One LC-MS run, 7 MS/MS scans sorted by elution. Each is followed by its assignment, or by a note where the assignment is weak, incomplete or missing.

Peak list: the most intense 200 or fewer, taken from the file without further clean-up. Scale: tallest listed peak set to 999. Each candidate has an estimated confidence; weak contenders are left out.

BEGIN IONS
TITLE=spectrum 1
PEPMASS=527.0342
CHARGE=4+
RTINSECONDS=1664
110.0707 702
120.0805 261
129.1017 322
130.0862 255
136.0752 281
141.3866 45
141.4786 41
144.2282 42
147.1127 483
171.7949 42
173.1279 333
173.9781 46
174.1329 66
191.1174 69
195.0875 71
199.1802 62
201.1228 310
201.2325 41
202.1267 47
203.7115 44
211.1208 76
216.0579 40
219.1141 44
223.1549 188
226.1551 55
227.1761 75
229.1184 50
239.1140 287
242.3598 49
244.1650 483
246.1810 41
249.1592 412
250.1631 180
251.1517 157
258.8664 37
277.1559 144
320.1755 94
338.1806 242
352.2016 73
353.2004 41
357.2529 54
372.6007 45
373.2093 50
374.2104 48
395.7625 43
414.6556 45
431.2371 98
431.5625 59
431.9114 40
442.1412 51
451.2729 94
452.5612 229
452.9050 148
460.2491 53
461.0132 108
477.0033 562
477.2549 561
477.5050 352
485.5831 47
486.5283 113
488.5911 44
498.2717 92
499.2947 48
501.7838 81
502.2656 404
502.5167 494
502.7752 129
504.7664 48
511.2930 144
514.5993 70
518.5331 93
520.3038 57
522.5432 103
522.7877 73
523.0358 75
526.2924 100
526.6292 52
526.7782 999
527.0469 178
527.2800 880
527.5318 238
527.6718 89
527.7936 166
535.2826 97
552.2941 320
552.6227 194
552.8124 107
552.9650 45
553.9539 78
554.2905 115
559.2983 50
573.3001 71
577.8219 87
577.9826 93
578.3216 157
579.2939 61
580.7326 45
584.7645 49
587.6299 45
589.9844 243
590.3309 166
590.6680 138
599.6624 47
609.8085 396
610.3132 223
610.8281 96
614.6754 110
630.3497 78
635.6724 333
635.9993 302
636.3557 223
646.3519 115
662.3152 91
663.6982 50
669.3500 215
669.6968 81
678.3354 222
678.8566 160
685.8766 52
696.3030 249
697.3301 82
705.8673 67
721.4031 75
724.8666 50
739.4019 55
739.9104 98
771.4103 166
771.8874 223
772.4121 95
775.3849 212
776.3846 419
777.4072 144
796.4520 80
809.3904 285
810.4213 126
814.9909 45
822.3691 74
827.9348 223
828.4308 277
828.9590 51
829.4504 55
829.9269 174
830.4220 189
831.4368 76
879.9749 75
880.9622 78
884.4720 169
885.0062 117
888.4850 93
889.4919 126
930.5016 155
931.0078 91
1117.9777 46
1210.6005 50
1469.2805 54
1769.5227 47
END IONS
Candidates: {"VTHILSVHDSARPM(+15.99)LEGVK": "99%"}
Formula: C91H153N27O28S; Precursor mass error: -1.1 ppm; Share of listed intensity explained: 38%; Bonds covered: 11 of 18
Assigned peaks: 110.07 [immonium H]; 129.10 [y1-H2O]; 130.09 [y1-NH3]; 147.11 [y1]; 173.13 [a2]; 174.13 [a2 M+1]; 201.12 [b2]; 202.13 [b2 M+1]; 246.18 [y2]; 320.18 [b3-H2O]; 338.18 [b3]; 451.27 [b4]; 452.56 [y12³⁺]; 477.00 [y17⁴⁺]; 477.25 [y17⁴⁺ M+1]; 477.51 [y17⁴⁺ M+2]; 485.58 [y13³⁺]; 502.27 [y18⁴⁺]; 502.52 [y18⁴⁺ M+1]; 514.60 [y14³⁺]; 552.29 [y10²⁺]; 589.98 [y16³⁺]; 609.81 [y11²⁺]; 610.31 [y11²⁺ M+1]; 635.67 [y17³⁺]; 669.35 [y18³⁺]; 678.34 [y12²⁺]; 771.41 [y7-H2O]; 771.89 [b14-H2O²⁺]; 772.41 [y7-H2O M+1]; 827.93 [y15²⁺]; 828.43 [b15-H2O²⁺]; 884.47 [y16²⁺]

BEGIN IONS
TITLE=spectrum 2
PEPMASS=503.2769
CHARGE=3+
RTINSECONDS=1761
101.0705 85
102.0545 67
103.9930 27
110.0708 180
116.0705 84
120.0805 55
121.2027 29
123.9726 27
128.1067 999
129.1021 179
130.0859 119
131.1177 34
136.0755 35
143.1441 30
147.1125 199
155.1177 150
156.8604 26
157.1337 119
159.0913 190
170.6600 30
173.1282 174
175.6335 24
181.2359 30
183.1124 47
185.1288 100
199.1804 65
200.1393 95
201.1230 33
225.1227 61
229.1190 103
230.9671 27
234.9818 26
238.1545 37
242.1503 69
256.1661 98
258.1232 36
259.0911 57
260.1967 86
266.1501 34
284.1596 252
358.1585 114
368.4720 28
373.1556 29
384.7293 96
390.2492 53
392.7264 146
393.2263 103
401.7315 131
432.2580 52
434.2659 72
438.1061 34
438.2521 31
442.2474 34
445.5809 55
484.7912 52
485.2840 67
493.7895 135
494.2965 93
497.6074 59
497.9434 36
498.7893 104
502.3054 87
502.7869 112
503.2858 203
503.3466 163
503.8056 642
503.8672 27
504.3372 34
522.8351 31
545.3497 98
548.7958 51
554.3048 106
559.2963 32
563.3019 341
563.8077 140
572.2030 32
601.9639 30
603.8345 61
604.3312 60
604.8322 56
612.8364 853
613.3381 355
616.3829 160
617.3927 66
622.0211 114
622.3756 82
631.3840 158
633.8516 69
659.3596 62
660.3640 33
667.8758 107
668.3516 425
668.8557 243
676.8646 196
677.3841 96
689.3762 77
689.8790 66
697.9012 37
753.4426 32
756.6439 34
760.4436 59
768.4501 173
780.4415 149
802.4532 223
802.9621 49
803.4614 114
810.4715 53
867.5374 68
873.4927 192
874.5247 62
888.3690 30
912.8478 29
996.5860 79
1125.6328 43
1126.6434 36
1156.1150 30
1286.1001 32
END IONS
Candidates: {"(+42.01)-LQVEEVHQLSRK": "99%"}
Formula: C65H110N20O21; Precursor mass error: -4.4 ppm; Share of listed intensity explained: 51%; Bonds covered: 9 of 11
Assigned peaks: 101.07 [immonium Q]; 102.05 [immonium E]; 110.07 [immonium H]; 128.11 [a1]; 129.10 [y1-H2O]; 130.09 [y1-NH3]; 147.11 [y1]; 173.13 [int(LS-CO)]; 183.11 [int(LS-H2O)]; 201.12 [int(LS)]; 229.12 [int(VE)]; 242.15 [int(QL)]; 256.17 [a2]; 259.09 [int(EE)]; 266.15 [b2-H2O]; 284.16 [b2]; 358.16 [int(VEE)]; 384.73 [y6²⁺]; 390.25 [y3]; 434.27 [y7²⁺]; 485.28 [int(QLSR)]; 497.61 [precursor-NH3³⁺]; 497.94 [precursor-NH3³⁺ M+1]; 498.79 [y8²⁺]; 554.30 [y9-H2O²⁺]; 563.30 [y9²⁺]; 563.81 [y9²⁺ M+1]; 603.83 [y10-H2O²⁺]; 604.33 [y10-H2O²⁺ M+1]; 604.83 [y10-H2O²⁺ M+2]; 612.84 [y10²⁺]; 613.34 [y10²⁺ M+1]; 631.38 [y5]; 668.35 [y11-NH3²⁺]; 668.86 [y11-NH3²⁺ M+1]; 676.86 [y11²⁺]; 768.45 [y6]

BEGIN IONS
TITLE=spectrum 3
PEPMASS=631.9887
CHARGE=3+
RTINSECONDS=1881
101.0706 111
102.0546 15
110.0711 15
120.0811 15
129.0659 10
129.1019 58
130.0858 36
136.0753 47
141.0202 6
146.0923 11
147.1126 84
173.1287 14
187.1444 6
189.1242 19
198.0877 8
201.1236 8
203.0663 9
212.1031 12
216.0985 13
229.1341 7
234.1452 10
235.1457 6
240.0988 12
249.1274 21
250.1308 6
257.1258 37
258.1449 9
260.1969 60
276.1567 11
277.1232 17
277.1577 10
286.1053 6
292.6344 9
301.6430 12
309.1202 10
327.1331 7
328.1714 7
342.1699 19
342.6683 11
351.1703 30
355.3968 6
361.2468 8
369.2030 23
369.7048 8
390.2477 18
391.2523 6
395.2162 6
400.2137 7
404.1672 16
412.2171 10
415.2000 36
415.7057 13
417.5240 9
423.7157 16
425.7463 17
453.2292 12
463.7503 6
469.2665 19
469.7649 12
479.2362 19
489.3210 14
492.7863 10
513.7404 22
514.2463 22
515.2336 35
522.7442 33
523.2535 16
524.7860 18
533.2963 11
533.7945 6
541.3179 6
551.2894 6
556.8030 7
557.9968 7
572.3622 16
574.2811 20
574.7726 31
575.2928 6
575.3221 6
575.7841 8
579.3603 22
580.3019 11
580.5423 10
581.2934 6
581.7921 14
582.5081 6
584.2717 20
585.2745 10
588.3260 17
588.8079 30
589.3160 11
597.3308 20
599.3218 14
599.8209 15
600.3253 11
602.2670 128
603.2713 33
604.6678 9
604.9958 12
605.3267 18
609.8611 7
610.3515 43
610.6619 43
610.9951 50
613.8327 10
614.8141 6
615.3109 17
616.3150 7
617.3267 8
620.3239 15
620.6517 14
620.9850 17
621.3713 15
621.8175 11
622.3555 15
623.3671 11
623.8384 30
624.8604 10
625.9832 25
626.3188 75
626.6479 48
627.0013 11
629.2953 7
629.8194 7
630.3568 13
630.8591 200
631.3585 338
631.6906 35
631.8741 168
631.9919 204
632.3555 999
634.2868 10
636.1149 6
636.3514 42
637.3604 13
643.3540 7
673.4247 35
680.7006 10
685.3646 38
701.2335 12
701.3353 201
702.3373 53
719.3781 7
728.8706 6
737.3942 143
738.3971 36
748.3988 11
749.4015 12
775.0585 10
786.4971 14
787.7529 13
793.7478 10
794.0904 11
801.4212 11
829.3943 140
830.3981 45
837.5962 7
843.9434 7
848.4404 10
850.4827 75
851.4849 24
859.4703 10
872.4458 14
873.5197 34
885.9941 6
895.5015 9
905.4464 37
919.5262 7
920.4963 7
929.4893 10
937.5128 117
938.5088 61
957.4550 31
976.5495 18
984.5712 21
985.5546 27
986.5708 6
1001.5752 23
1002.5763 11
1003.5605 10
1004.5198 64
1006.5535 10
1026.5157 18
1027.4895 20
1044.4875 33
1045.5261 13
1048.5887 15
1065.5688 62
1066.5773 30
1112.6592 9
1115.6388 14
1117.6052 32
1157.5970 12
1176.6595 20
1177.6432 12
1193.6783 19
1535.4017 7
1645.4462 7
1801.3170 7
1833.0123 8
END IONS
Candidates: {"RGWDSVQQSITM(+15.99)VRSK": "99%"}
Formula: C79H132N26O26S; Precursor mass error: -4.4 ppm; Share of listed intensity explained: 44%; Bonds covered: 13 of 15
Assigned peaks: 101.07 [immonium Q]; 129.10 [y1-H2O]; 130.09 [y1-NH3]; 147.11 [y1]; 173.13 [int(SI-CO)]; 198.09 [int(QS-H2O)]; 201.12 [int(SI)]; 203.07 [int(DS)]; 216.10 [int(QS)]; 234.15 [y2]; 257.13 [int(QQ)]; 292.63 [b5-H2O²⁺]; 301.64 [b5²⁺]; 342.17 [b6-H2O²⁺]; 342.67 [b6-H2O²⁺ M+1]; 351.17 [b6²⁺]; 369.20 [y6²⁺]; 369.70 [y6²⁺ M+1]; 390.25 [y3]; 391.25 [y3 M+1]; 400.21 [b3]; 415.20 [b7²⁺]; 415.71 [b7²⁺ M+1]; 425.75 [y7²⁺]; 469.27 [y8²⁺]; 469.76 [y8²⁺ M+1]; 479.24 [b8²⁺]; 489.32 [y4]; 513.74 [b9-H2O²⁺]; 514.25 [b9-H2O²⁺ M+1]; 515.23 [b4]; 522.74 [b9²⁺]; 524.79 [y9-NH3²⁺]; 533.30 [y9²⁺]; 533.79 [y9²⁺ M+1]; 588.33 [y10-H2O²⁺]; 588.81 [y10-NH3²⁺]; 597.33 [y10²⁺]; 602.27 [b5]; 603.27 [b5 M+1]; 610.66 [precursor-CH4SO³⁺]; 611.00 [precursor-CH4SO³⁺ M+1]; 625.98 [precursor-H2O³⁺]; 626.32 [precursor-NH3³⁺]; 626.65 [precursor-NH3³⁺ M+1]; 629.82 [b11²⁺]; 631.99 [precursor³⁺]; 636.35 [y5]; 637.36 [y5 M+1]; 701.34 [b6]; 702.34 [b6 M+1]; 719.38 [y6-H2O]; 737.39 [y6]; 738.40 [y6 M+1]; 829.39 [b7]; 830.40 [b7 M+1]; 850.48 [y7]; 851.48 [y7 M+1]; 873.52 [y8-CH4SO]; 920.50 [y8-NH3]; 937.51 [y8]; 938.51 [y8 M+1]; 957.46 [b8]; 1001.58 [y9-CH4SO]; 1002.58 [y9-CH4SO M+1]; 1044.49 [b9]; 1065.57 [y9]; 1066.58 [y9 M+1]

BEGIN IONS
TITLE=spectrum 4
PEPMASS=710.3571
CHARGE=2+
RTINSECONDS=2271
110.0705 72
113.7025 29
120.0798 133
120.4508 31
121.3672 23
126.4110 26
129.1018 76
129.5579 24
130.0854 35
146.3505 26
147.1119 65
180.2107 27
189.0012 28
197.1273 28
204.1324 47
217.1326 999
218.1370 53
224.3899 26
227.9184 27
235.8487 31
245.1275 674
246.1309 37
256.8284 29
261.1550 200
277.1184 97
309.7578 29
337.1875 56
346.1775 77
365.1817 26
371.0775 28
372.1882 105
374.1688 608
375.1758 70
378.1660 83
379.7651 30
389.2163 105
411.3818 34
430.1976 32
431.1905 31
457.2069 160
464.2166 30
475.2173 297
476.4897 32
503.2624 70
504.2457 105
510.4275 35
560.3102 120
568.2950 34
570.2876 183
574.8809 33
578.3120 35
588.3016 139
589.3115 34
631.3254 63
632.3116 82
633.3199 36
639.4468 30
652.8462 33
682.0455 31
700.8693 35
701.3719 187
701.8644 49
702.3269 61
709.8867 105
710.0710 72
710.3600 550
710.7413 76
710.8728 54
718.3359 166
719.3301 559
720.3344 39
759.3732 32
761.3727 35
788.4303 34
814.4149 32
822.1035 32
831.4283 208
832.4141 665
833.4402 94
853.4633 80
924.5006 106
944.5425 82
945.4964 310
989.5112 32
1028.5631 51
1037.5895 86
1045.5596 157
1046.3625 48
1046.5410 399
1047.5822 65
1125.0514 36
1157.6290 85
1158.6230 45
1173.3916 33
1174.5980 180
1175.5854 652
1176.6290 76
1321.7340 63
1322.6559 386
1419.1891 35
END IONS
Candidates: {"PFETLLSQN(+0.98)QGGK": "60%", "PFETLLSQ(+0.98)NQGGK": "35%"}
Positional isomers that this scan does not fully resolve.
Assigned peaks for the leading candidate: 120.08 [immonium F]; 129.10 [y1-H2O]; 130.09 [y1-NH3]; 147.11 [y1]; 204.13 [y2]; 217.13 [a2]; 218.14 [a2 M+1]; 245.13 [b2]; 246.13 [b2 M+1]; 261.16 [y3]; 277.12 [int(FE)]; 346.18 [a3]; 372.19 [y4-NH3]; 374.17 [b3]; 375.18 [b3 M+1]; 378.17 [int(FET)]; 389.22 [y4]; 457.21 [b4-H2O]; 475.22 [b4]; 560.31 [a5]; 570.29 [b5-H2O]; 588.30 [b5]; 710.36 [precursor²⁺]; 719.33 [y7]; 720.33 [y7 M+1]; 832.41 [y8]; 945.50 [y9]; 1046.54 [y10]; 1175.59 [y11]; 1322.66 [y12]

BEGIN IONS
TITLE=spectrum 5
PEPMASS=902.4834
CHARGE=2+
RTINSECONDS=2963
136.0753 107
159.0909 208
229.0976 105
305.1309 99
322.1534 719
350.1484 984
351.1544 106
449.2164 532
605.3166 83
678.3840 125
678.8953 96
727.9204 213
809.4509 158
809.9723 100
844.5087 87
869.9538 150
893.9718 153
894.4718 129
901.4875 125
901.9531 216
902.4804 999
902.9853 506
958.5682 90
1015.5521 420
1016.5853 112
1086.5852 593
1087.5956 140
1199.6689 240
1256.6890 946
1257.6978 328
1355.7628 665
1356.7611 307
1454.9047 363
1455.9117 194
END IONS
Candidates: {"WYVVGLAGNAILREDK": "90%"}
Formula: C83H130N22O23; Precursor mass error: -8.7 ppm; Share of listed intensity explained: 68%; Bonds covered: 7 of 15
Assigned peaks: 136.08 [immonium Y]; 159.09 [immonium W]; 322.15 [a2]; 350.15 [b2]; 351.15 [b2 M+1]; 449.22 [b3]; 678.38 [y13²⁺]; 727.92 [y14²⁺]; 809.45 [y15²⁺]; 893.97 [precursor-NH3²⁺]; 894.47 [precursor-NH3²⁺ M+1]; 1015.55 [y9]; 1086.59 [y10]; 1087.60 [y10 M+1]; 1199.67 [y11]; 1256.69 [y12]; 1257.70 [y12 M+1]; 1355.76 [y13]; 1356.76 [y13 M+1]

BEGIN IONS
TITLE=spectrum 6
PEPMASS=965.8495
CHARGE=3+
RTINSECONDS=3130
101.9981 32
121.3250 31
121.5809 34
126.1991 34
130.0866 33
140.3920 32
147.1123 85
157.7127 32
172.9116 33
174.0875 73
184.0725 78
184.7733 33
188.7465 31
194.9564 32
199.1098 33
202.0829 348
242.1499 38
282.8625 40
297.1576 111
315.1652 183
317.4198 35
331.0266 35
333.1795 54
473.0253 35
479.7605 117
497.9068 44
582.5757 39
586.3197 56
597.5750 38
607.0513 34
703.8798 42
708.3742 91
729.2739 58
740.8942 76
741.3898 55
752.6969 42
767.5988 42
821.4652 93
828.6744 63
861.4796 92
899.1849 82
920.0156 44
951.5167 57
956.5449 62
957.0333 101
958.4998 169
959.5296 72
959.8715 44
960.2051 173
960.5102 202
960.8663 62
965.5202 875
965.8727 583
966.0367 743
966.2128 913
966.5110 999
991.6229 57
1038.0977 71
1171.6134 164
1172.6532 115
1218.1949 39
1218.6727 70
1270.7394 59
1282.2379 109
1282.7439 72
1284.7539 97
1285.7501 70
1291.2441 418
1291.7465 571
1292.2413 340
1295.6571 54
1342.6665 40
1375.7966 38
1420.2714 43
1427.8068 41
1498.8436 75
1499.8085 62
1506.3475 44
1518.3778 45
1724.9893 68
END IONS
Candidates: {"NSLPELSRVEANSTLLNVHIVFEGEK": "90%"}
Formula: C127H207N35O42; Precursor mass error: +4.4 ppm; Share of listed intensity explained: 17%; Bonds covered: 7 of 25
Assigned peaks: 130.09 [y1-NH3]; 147.11 [y1]; 174.09 [a2]; 184.07 [b2-H2O]; 202.08 [b2]; 297.16 [b3-H2O]; 315.17 [b3]; 333.18 [y3]; 479.76 [y8²⁺]; 586.32 [y10²⁺]; 958.50 [y8]; 960.51 [b18-H2O²⁺]; 1171.61 [y10]; 1498.84 [y13]

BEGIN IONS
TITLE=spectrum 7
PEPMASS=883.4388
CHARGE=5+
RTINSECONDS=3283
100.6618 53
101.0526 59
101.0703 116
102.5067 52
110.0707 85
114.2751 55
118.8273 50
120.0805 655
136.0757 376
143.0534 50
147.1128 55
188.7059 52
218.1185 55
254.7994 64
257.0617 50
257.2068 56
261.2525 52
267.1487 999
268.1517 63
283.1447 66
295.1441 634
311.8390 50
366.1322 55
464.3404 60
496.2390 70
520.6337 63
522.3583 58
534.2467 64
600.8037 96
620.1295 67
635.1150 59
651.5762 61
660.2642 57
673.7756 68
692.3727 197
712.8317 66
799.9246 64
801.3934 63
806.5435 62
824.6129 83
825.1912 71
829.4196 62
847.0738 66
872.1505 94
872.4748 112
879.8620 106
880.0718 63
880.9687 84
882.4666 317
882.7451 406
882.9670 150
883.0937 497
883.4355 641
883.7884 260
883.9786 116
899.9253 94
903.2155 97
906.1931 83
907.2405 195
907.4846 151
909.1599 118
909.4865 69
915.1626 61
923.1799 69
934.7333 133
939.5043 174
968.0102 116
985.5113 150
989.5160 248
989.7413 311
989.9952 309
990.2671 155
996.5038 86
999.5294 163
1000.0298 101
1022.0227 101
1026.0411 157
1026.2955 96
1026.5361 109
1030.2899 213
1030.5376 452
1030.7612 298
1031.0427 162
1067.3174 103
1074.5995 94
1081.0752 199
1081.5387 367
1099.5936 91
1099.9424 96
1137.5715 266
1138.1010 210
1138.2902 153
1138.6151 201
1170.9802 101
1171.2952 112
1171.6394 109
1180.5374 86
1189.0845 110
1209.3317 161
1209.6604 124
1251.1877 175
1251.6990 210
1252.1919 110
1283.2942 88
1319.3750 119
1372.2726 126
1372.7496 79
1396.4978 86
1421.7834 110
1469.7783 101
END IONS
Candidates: {"FFYSDQNVDSRDPVQLNLLYVQARDDILNGSHPVSFDK as its M+1 isotope": "70%", "FFYSDQN(+0.98)VDSRDPVQLNLLYVQARDDILNGSHPVSFDK": "5%"}
Either deamidation, or the instrument picked a heavier isotope.
Assigned peaks for the leading candidate: 101.07 [immonium Q]; 110.07 [immonium H]; 120.08 [immonium F]; 136.08 [immonium Y]; 147.11 [y1]; 267.15 [a2]; 268.15 [a2 M+1]; 295.14 [b2]; 366.13 [int(YSD)]; 496.24 [y4]; 600.80 [y11²⁺]; 660.26 [b5]; 829.42 [y7]; 1137.57 [y20²⁺]; 1469.78 [y26²⁺]

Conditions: The sample was taken from Homo sapiens. Proteolysis: trypsin. Frag. method: HCD.